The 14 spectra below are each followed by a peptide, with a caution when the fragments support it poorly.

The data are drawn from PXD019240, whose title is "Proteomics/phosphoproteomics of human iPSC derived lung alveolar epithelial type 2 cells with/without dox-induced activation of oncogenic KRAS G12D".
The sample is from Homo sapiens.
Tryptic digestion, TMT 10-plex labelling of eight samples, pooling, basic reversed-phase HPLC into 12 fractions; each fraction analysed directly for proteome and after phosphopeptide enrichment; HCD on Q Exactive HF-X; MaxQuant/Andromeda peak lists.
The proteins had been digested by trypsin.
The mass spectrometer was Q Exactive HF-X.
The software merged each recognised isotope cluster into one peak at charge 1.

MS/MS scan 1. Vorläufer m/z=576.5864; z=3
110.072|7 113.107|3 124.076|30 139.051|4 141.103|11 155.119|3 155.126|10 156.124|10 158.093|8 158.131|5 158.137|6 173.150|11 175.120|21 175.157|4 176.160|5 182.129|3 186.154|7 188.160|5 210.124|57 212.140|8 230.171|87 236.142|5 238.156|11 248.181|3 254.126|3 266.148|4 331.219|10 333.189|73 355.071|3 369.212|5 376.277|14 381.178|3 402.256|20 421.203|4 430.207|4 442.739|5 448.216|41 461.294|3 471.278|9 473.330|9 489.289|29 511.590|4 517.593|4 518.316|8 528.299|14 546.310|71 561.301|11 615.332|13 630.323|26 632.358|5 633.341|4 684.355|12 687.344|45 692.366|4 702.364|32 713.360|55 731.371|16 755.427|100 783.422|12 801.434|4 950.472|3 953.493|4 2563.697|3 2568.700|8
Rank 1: [TMT6plex]-TASGSS[Phospho]VTS[Phospho]LDGTR, good; or [TMT6plex]-TASGSS[Phospho]VT[Phospho]SLDGTR, speculative
The doubt is over which residue is modified.
Assigned peaks, taking the likeliest candidate: 158.09: y1-NH3; 175.12: y1; 230.17: cleaved tag; 331.22: b1; 333.19: y3; 402.26: b2; 430.21: y4-H2O; 448.22: y4; 461.29: a3; 471.28: b3-H2O; 489.29: b3; 518.32: a4; 528.30: b4-H2O; 546.31: b4; 561.30: y5; 615.33: b5-H2O; 630.32: y6-H3PO4; 633.34: b5; 702.36: b6-H3PO4; 731.37: y7-H3PO4; 801.43: b7-H3PO4

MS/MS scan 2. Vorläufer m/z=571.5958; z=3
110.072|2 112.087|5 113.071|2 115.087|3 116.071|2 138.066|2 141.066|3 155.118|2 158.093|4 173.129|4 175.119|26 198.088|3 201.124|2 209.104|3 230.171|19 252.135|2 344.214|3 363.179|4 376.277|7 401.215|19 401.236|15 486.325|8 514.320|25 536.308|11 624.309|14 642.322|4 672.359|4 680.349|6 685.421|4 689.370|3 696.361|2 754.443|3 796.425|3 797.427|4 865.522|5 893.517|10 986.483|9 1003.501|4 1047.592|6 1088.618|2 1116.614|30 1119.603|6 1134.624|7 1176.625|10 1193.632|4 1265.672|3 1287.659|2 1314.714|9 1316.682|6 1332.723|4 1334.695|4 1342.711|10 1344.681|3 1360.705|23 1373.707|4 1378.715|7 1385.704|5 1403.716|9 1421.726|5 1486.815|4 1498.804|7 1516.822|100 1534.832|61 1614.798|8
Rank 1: [TMT6plex]-NGLPGS[Phospho]RPGS[Phospho]PER, firm
Assigned peaks: 112.09: Imm-R-NH3; 158.09: y1-NH3; 175.12: y1; 230.17: cleaved tag; 344.21: b1; 401.22: y3; 401.24: b2; 486.33: a3; 514.32: b3; 624.31: y6-H3PO4; 893.52: b7-H3PO4; 1047.59: b9-H3PO4

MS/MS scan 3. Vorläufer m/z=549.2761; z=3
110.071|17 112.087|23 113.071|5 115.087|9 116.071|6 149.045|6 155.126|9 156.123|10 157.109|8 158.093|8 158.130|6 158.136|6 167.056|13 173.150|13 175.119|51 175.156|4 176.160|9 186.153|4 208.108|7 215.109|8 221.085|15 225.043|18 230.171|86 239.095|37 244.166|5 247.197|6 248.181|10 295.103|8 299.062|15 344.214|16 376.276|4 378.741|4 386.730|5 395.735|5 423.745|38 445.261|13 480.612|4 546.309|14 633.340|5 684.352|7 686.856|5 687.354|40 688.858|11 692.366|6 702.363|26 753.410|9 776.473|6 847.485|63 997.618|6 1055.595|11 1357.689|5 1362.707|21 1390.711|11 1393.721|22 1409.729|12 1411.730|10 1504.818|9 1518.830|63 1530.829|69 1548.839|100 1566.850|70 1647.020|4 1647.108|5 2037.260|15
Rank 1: [TMT6plex]-NTTSS[Phospho]PC[Carbamidomethyl]K[TMT6plex]GR, firm
Assigned peaks: 112.09: Imm-R-NH3; 157.11: y1-H2O; 158.09: y1-NH3; 175.12: y1; 230.17: cleaved tag; 344.21: b1; 423.75: y5++; 445.26: b2; 546.31: b3; 633.34: b4; 702.36: b5-H3PO4

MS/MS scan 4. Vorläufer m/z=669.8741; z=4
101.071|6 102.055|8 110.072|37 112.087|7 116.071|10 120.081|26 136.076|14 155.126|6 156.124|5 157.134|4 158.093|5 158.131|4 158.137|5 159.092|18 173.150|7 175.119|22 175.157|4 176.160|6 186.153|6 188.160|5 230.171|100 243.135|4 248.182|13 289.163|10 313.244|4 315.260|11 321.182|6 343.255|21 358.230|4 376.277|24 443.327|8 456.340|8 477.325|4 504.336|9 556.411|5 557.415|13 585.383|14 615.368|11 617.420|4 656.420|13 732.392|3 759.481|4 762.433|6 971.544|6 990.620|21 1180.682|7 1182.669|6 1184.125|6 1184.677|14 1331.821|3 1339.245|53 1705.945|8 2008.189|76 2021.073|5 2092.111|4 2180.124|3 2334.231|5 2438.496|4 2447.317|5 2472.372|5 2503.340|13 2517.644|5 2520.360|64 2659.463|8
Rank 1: [TMT6plex]-ILEAWEMNEK[TMT6plex]K[TMT6plex]QAEGGR, firm
Assigned peaks: 101.07: Imm-Q; 102.06: Imm-E; 112.09: Imm-R-NH3; 158.09: y1-NH3; 159.09: Imm-W; 175.12: y1; 230.17: cleaved tag; 289.16: y3; 315.26: a1; 343.26: b1; 456.34: b2; 585.38: b3; 656.42: b4; 971.54: b6; 1331.82: y8; 1705.95: y11; 2021.07: y13; 2092.11: y14; 2334.23: y16

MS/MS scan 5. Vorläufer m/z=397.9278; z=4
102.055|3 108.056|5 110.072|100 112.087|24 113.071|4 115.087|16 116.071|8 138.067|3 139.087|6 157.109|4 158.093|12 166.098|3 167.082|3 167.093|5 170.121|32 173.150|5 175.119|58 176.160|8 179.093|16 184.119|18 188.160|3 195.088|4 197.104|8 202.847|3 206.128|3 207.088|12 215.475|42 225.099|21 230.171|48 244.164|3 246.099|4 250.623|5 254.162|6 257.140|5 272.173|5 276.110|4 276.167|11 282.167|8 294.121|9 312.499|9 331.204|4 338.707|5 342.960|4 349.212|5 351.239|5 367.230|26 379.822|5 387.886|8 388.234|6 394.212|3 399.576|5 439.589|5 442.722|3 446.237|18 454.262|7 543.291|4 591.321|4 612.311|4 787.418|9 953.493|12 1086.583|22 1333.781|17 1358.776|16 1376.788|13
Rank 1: [TMT6plex]-HSHSHS[Phospho]PM[Oxidation]STR, fair; or [TMT6plex]-HSHS[Phospho]HSPM[Oxidation]STR, speculative
The doubt is over which residue is modified.
Assigned peaks, taking the likeliest candidate: 110.07: Imm-H; 112.09: Imm-R-NH3; 157.11: y1-H2O; 158.09: y1-NH3; 175.12: y1; 184.12: b1++; 230.17: cleaved tag; 276.17: y2; 367.23: b1; 442.72: b6-H3PO4++; 446.24: y4-CH4SO; 454.26: b2; 543.29: y5-CH4SO; 591.32: b3

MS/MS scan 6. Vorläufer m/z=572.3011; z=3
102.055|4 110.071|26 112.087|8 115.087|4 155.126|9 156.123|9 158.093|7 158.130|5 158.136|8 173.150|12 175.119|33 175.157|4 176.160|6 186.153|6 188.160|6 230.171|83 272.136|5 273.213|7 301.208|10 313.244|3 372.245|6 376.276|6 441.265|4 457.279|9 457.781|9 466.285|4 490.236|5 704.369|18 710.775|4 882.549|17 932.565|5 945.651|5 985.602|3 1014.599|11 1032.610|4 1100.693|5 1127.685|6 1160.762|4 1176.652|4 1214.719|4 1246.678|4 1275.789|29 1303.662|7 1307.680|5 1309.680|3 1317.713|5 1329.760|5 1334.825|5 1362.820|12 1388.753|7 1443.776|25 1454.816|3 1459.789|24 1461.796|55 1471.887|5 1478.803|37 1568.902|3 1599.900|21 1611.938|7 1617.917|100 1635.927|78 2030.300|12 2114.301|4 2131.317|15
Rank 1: [TMT6plex]-AAS[Phospho]K[TMT6plex]DTISNNR, good
Assigned peaks: 112.09: Imm-R-NH3; 158.09: y1-NH3; 175.12: y1; 230.17: cleaved tag; 272.14: y2-NH3; 273.21: a1; 301.21: b1; 372.25: b2; 441.27: b3-H3PO4; 457.28: b5-H3PO4++; 457.78: b5-H3PO4++ iso1; 490.24: y4; 704.37: y6; 1014.60: b6-H3PO4; 1127.69: b7-H3PO4; 1176.65: y8; 1214.72: b8-H3PO4

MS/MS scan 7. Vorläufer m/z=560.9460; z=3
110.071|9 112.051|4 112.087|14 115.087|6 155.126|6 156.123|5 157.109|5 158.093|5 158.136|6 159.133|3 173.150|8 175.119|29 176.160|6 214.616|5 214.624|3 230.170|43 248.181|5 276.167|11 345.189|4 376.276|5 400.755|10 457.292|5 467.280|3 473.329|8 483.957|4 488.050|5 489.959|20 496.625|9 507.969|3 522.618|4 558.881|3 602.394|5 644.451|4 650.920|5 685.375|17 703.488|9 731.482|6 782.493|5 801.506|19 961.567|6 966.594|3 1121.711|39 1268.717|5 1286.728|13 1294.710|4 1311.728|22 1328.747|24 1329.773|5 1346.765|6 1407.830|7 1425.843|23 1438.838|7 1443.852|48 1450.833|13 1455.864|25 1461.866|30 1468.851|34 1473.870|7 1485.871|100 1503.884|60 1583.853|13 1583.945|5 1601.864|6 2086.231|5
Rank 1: [TMT6plex]-K[TMT6plex]GSS[Phospho]PSRS[Phospho]TR, fair; or [TMT6plex]-K[TMT6plex]GSS[Phospho]PS[Phospho]RSTR, speculative
The doubt is over which residue is modified.
Assigned peaks, taking the likeliest candidate: 112.09: Imm-R-NH3; 157.11: y1-H2O; 158.09: y1-NH3; 175.12: y1; 230.17: cleaved tag; 276.17: y2; 345.19: y3-H3PO4; 400.76: b4-H3PO4++; 644.45: b2; 685.38: y6-H3PO4; 703.49: a3; 731.48: b3

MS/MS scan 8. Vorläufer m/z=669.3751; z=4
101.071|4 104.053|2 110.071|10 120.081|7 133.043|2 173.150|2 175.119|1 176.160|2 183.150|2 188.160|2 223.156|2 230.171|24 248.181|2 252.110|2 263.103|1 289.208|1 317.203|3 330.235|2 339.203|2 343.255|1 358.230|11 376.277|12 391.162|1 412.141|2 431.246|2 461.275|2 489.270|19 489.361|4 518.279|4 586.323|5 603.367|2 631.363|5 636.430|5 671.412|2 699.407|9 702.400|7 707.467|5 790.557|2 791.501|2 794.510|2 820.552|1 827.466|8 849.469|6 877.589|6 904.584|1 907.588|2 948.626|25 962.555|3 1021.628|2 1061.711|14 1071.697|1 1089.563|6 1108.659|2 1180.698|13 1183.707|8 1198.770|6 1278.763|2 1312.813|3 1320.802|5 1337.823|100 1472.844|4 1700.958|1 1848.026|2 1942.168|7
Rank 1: [TMT6plex]-QMPLQFDLC[Carbamidomethyl]NHIASGK[TMT6plex]K[TMT6plex], firm
Assigned peaks: 101.07: Imm-Q; 104.05: Imm-M; 110.07: Imm-H; 120.08: Imm-F; 133.04: Imm-C(cam); 230.17: cleaved tag; 330.24: a1; 339.20: internal-PLQ; 358.23: b1; 376.28: y1; 391.16: internal-QFD; 412.14: internal-C[Carbamidomethyl]NH; 461.28: a2; 489.27: b2; 586.32: b3; 671.41: a4; 699.41: b4; 790.56: y3; 827.47: b5; 877.59: y4; 948.63: y5; 1061.71: y6; 1089.56: b7; 1198.77: y7; 1312.81: y8; 1472.84: y9; 1700.96: y11; 1848.03: y12

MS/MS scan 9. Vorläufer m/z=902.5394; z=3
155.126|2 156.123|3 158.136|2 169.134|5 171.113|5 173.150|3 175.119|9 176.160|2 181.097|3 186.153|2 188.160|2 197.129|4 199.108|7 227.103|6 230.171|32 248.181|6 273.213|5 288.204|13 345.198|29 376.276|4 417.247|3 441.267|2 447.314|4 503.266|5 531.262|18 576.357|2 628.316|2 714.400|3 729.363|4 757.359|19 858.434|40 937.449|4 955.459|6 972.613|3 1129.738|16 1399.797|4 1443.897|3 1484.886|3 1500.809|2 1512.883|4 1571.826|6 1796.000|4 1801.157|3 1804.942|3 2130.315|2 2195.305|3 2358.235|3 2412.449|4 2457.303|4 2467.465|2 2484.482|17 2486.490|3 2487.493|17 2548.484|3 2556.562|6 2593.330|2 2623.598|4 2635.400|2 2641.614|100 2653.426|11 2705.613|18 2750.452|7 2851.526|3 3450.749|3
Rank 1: [TMT6plex]-M[Oxidation]QASIEK[TMT6plex]GGSLPK[TMT6plex]VEAK[TMT6plex], good
Assigned peaks: 230.17: cleaved tag; 376.28: y1; 441.27: b2-CH4SO; 447.31: y2; 576.36: y3; 1129.74: y6; 1399.80: b10-CH4SO; 1443.90: y10; 1512.88: b11-CH4SO; 1801.16: y11; 2130.32: y14; 2195.31: b15-CH4SO; 2705.61: precursor

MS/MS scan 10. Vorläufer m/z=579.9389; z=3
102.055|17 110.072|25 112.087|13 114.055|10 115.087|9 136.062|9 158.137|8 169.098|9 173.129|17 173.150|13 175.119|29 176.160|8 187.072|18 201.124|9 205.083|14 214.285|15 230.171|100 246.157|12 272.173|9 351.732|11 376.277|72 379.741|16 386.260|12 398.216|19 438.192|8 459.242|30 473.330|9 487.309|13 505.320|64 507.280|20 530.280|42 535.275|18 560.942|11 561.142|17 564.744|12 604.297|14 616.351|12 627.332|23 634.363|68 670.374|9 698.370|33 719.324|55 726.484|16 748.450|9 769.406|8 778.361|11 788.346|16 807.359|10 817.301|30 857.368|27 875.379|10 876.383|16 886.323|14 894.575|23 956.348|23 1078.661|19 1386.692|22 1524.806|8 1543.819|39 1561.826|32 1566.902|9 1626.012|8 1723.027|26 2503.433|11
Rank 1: [Acetyl]-AQRHS[Phospho]DSSLEEK[TMT6plex], firm
Assigned peaks: 102.06: Imm-E; 110.07: Imm-H; 112.09: Imm-R-NH3; 114.06: b1; 230.17: cleaved tag; 376.28: y1; 398.22: b3; 487.31: y2-H2O; 505.32: y2; 507.28: a4; 535.28: b4; 604.30: b5-H3PO4; 616.35: y3-H2O; 634.36: y3; 719.32: b6-H3PO4; 817.30: b6; 886.32: b7-H2O

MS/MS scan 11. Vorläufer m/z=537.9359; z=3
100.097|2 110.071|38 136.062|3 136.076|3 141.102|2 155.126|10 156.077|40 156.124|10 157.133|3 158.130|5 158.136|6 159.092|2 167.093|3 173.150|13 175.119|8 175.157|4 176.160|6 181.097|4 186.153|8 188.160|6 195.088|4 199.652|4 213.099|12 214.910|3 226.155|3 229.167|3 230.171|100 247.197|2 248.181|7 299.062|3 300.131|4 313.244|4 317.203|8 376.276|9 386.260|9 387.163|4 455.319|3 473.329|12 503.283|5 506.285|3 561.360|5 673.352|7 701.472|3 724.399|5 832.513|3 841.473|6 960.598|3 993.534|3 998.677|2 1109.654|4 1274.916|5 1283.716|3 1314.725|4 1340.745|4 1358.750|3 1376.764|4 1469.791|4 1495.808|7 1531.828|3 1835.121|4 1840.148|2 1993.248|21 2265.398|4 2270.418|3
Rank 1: [TMT6plex]-SWTS[Phospho]PK[TMT6plex]SSGH, fair; or [TMT6plex]-SWT[Phospho]SPK[TMT6plex]SSGH, speculative
The doubt is over which residue is modified.
Assigned peaks, taking the likeliest candidate: 110.07: Imm-H; 156.08: y1; 159.09: Imm-W; 195.09: y2-H2O; 213.10: y2; 230.17: cleaved tag; 300.13: y3; 317.20: b1; 387.16: y4; 503.28: b2; 673.35: b4-H3PO4; 841.47: y6; 1358.75: b9-H3PO4

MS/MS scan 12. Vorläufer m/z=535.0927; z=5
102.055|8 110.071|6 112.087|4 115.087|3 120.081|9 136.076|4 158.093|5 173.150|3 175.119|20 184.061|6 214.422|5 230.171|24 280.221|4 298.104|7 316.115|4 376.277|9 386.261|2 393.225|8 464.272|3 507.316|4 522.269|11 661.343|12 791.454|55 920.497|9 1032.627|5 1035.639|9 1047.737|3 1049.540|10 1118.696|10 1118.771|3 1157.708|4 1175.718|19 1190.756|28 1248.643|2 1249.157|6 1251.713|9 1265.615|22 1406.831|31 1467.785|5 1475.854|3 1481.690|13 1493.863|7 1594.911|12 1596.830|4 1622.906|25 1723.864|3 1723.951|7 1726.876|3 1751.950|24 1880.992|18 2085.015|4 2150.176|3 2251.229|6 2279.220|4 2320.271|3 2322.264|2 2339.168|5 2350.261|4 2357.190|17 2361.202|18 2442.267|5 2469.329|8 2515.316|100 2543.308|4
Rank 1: [TMT6plex]-MLPPAHHQAFVRHRLEEAFR, good
Assigned peaks: 102.06: Imm-E; 110.07: Imm-H; 112.09: Imm-R-NH3; 120.08: Imm-F; 158.09: y1-NH3; 175.12: y1; 230.17: cleaved tag; 393.23: y3; 522.27: y4; 920.50: y7; 1249.16: b19++; 1723.95: a13; 1751.95: b13; 2150.18: b16; 2251.23: a17; 2279.22: b17; 2322.26: a18; 2350.26: b18

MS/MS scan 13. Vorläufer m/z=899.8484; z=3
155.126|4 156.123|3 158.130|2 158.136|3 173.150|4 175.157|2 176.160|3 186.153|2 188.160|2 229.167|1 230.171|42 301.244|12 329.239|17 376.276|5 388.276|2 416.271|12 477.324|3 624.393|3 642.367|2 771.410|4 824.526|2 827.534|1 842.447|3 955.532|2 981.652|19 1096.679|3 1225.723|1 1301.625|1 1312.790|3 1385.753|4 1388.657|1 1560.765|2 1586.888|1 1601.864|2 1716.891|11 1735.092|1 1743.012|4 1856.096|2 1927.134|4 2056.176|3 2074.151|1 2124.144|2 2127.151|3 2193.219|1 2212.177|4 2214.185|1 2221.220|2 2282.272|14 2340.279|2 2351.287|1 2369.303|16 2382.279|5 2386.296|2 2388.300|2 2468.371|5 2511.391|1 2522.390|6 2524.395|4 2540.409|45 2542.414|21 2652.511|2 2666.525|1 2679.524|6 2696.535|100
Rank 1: [TMT6plex]-VSPEEAIK[TMT6plex]C[Carbamidomethyl]EDK[TMT6plex]FTK[TMT6plex], firm
Assigned peaks: 230.17: cleaved tag; 301.24: a1; 329.24: b1; 376.28: y1; 388.28: a2; 416.27: b2; 477.32: y2; 624.39: y3; 642.37: b4; 771.41: b5; 842.45: b6; 955.53: b7; 981.65: y4; 1096.68: y5; 1225.72: y6; 1312.79: b8; 1385.75: y7; 1601.86: b10; 1716.89: b11; 1743.01: y8; 1856.10: y9; 1927.13: y10; 2056.18: y11; 2074.15: b12; 2193.22: a13; 2221.22: b13; 2282.27: y13; 2351.29: y14-H2O; 2369.30: y14

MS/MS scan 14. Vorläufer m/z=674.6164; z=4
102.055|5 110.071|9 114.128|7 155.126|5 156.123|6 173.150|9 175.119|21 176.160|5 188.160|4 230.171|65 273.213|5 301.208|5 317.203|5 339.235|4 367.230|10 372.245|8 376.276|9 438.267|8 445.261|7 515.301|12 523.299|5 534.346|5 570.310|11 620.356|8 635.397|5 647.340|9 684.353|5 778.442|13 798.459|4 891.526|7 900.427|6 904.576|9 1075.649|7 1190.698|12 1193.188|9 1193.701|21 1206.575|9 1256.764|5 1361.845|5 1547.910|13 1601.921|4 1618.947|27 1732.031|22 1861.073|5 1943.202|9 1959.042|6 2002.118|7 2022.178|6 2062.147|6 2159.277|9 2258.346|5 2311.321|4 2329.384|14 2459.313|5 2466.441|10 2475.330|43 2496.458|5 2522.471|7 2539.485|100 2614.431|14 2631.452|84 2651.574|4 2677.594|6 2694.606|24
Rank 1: [TMT6plex]-AAM[Oxidation]DNSEIAGEK[TMT6plex]K[TMT6plex]SAQWR, good
Assigned peaks: 102.06: Imm-E; 175.12: y1; 230.17: cleaved tag; 273.21: a1; 301.21: b1; 372.25: b2; 570.31: b4-CH4SO; 684.35: b5-CH4SO; 900.43: b7-CH4SO; 1361.85: y7; 1547.91: y9; 1601.92: y10-NH3; 1618.95: y10; 1732.03: y11; 1861.07: y12; 2062.15: y14